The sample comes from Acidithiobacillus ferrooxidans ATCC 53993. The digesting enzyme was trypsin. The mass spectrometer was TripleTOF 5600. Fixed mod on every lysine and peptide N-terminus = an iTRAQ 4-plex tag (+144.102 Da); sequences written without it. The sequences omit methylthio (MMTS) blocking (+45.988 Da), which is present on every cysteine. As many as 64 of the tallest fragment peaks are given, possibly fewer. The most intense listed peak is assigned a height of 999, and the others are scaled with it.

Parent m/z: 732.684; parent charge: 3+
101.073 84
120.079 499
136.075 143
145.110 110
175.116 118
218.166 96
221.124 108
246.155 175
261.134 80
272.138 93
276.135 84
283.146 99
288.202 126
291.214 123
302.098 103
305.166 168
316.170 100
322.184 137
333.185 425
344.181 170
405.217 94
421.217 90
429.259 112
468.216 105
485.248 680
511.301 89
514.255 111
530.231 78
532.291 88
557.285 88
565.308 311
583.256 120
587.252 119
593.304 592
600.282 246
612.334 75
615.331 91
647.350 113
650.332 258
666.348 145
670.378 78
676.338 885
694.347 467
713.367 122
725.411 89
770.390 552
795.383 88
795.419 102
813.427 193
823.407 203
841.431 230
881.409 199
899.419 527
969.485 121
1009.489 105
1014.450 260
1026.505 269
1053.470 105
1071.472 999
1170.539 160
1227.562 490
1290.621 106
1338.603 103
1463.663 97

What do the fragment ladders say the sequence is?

Precursor (3+) at m/z 732.684: neutral mass 2195.030 Da.

Here is the y series, read from the C-terminus and starting from water plus a proton (19.018):
y1 175.116: +156.098 = R
y2 322.184: +147.068 = F
y3 485.248: +163.064 = Y
y4 600.282: +115.034 = D
y5 713.367: +113.085 = L/I
y6 770.390: +57.023 = G
y7 899.419: +129.029 = E
y8 1014.450: +115.031 = D
y9 1071.472: +57.022 = G
y10 1170.539: +99.067 = V
y11 1227.562: +57.023 = G
What remains between the final y ion and the whole peptide (MH+)? 968.48 = a gap that this step does not resolve

b series, N-terminal end first, starting from the mass of a proton (1.007):
b1 246.155: +245.148 = T with the terminal +144.10
b2 333.185: +87.030 = S
b4 593.304: +260.119 = a gap that could be L/I + M(+15.99), or P + Y
b5 694.347: +101.043 = T
b6 841.431: +147.084 = F
b7 969.485: +128.054 = Q
b8 1026.505: +57.020 = G

Putting the steps together: TS[260.119]TFQGVGDEGLDYFR. This is not a full sequence. L is written for L/I.

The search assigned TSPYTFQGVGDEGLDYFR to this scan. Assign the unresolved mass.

260.119: PY, 260.116 by calculation
Whole peptide: calculated 2195.029 Da, measured 2195.030.

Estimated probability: 99%
Peaks accounted for: 175.116 y1 | 322.184 y2 | 485.248 y3 | 600.282 y4 | 713.367 y5 | 770.390 y6 | 899.419 y7 | 1014.450 y8 | 1071.472 y9 | 1170.539 y10 | 1227.562 y11 | 246.155 b1 | 333.185 b2 | 593.304 b4 | 694.347 b5 | 841.431 b6 | 969.485 b7 | 1026.505 b8 | 305.166 y2-NH3 | 468.216 y3-NH3 | 583.256 y4-NH3 | 881.409 y7-H2O | 1053.470 y9-H2O | 1338.603 y12-NH3 | 676.338 b5-H2O | 823.407 b6-H2O | 1009.489 b8-NH3 | 218.166 a1 | 565.308 a4 | 813.427 a6 | 276.135 int FQ | 302.098 int GDE | 120.079 immonium F | 136.075 immonium Y | 145.110 cleaved tag